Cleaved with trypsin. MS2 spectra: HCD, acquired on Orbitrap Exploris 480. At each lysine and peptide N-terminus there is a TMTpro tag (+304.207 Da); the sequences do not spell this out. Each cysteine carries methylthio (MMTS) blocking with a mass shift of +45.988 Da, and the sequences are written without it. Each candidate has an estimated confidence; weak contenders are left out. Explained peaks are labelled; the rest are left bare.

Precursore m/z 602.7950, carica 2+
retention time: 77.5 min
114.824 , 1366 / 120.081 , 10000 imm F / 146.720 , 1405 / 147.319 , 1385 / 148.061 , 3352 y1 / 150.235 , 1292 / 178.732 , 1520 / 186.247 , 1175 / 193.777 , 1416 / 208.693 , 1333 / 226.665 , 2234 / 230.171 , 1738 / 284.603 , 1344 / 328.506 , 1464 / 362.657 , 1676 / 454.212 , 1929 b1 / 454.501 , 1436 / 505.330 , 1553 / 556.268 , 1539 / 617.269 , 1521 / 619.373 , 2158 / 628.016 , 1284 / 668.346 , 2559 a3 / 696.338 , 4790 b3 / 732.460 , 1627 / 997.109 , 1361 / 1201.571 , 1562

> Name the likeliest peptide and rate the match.
CLELFTE - high

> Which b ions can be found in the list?
b1 and b3.

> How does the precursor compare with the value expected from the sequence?
Theoretical m/z = 602.7993, thus error = -7.1 ppm.